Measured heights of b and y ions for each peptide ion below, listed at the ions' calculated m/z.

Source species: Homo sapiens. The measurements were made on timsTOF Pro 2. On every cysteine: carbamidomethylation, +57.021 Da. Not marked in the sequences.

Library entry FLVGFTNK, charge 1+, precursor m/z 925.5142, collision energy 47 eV
(362.203 378) y3
(417.250 408) b4
(509.272 395) y4
(564.318 252) b5
(566.293 743) y5
(665.362 560) y6
(665.366 999) b6
(778.446 295) y7
(779.409 360) b7

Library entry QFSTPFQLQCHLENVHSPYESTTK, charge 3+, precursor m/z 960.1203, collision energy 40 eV
(276.134 950) b2
(464.214 753) b4
(565.283 778) y5
(825.399 262) y7
(912.431 565) y8
(949.478 770) b8
(983.965 573) b16++
(1049.490 999) y9
(1302.113 737) y22++

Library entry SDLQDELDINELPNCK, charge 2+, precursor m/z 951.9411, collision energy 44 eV
(316.150 241) b3
(444.209 330) b4
(518.239 999) y4
(559.236 413) b5
(631.323 425) y5
(688.278 135) b6
(760.366 217) y6
(801.362 439) b7
(874.409 198) y7
(916.389 200) b8
(987.493 157) y8
(1029.474 106) b9
(1102.520 191) y9
(1143.516 215) b10
(1215.604 104) y10
(1272.559 104) b11
(1344.646 355) y11
(1385.643 82) b12
(1459.673 282) y12

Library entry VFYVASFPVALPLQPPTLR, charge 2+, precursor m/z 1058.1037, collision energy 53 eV
(509.276 972) b4
(583.356 812) y5
(667.345 785) b6
(711.415 999) y6
(921.552 285) y8
(1034.636 80) y9
(1301.794 901) y12

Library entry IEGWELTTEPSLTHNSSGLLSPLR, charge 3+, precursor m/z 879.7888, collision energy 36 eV
(243.134 508) b2
(615.277 301) b5
(641.349 731) y12++
(728.361 837) b6
(755.477 140) y7
(789.934 647) y15++
(842.509 229) y8
(854.455 273) y16++
(955.503 407) y18++
(1012.045 524) y19++
(1076.566 999) y20++
(1198.116 223) y22++
(1262.638 368) y23++

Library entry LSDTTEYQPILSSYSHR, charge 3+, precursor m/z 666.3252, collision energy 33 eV
(316.150 605) b3
(368.672 498) y6++
(399.210 346) y3
(518.246 287) b5
(530.283 259) y9++
(562.273 322) y4
(594.312 553) y10++
(647.288 426) b6
(649.305 780) y5
(736.337 613) y6
(740.365 426) y12++
(790.889 649) y13++
(841.413 573) y14++
(849.421 486) y7
(898.926 219) y15++
(938.410 283) b8
(962.505 999) y8
(1035.463 259) b9
(1059.558 577) y9
(1148.547 100) b10
(1187.617 267) y10
(1350.680 334) y11

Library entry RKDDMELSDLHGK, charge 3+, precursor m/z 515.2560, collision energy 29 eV
(285.203 519) b2
(341.193 455) y3
(385.214 495) y7++
(444.716 999) b7++
(454.277 274) y4
(515.255 583) y9++
(515.257 920) b4
(602.287 514) b10++
(646.298 578) b5
(656.336 916) y6
(694.330 534) y12++
(769.420 397) y7
(775.340 470) b6
(1090.483 59) b9

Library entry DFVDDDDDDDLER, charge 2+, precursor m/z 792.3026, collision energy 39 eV
(263.103 689) b2
(304.162 813) y2
(362.171 798) b3
(417.246 728) y3
(477.198 775) b4
(532.273 937) y4
(592.225 713) b5
(647.299 705) y5
(707.252 651) b6
(762.326 713) y6
(877.353 999) y7
(992.380 837) y8
(1107.407 929) y9
(1222.434 837) y10
(1321.503 441) y11

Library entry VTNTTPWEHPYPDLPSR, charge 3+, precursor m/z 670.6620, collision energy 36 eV
(342.687 265) y6++
(424.219 352) y7++
(472.288 999) y4
(582.278 345) b10++
(587.315 188) y5
(663.809 580) b11++
(684.367 382) y6
(747.362 741) y12++
(797.886 345) y13++
(847.431 332) y7
(848.410 429) y14++
(905.431 285) y15++
(944.484 355) y8
(955.955 305) y16++
(1081.542 64) y9
(1210.585 271) y10
(1396.664 131) y11

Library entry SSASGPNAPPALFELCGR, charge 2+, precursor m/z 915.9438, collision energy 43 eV
(390.162 378) b5
(392.171 429) y3
(505.255 598) y4
(601.258 435) b7
(634.298 999) y5
(672.295 988) b8
(781.366 395) y6
(1062.540 237) y9
(1159.593 728) y10
(1230.630 260) y11
(1344.673 621) y12
(1656.816 322) y16